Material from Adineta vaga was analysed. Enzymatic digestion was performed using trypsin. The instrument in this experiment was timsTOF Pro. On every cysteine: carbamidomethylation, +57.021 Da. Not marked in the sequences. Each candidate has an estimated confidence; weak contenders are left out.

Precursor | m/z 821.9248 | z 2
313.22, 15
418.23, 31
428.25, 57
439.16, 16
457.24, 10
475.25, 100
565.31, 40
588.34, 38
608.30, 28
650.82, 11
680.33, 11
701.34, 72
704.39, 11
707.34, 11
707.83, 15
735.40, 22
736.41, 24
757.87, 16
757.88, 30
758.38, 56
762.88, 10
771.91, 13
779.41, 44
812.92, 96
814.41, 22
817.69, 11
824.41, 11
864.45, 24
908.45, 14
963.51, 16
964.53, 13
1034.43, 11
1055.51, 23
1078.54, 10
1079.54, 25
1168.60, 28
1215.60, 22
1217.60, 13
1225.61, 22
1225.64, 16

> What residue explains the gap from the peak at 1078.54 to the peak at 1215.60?
With a residue mass of 137.06, histidine (H) matches the gap of 137.06.

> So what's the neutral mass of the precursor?
M = (m/z − 1.00728) × 2 = 1641.835 Da.

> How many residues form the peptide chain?
15 residues long.

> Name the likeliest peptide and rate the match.
KLADHN(deam)VEFIGPSSK
Estimated confidence: confident
Other possibilities: none close

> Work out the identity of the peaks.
{"y4": 418.23, "y5": 475.25, "y6": 588.34, "y7": 735.40, "y8": 864.45, "y9": 963.51, "y10": 1078.54, "y11": 1215.60, "y11++": 608.30, "y13++": 701.34, "y14++": 757.88, "b3": 313.22, "b4": 428.25, "b5": 565.31, "b6": 680.33, "b7": 779.41, "b8": 908.45, "b9": 1055.51, "b10": 1168.60, "b11": 1225.61, "y5-H2O": 457.24, "precursor-H2O++": 812.92, "int(ADHN(deam))": 439.16}

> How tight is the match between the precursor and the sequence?
Taking 821.9254 as the calculated m/z, the error equals -0.7 ppm.

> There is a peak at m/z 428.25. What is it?
m/z 428.25, ion b4, the first 4 residues (KLAD), charge 1+.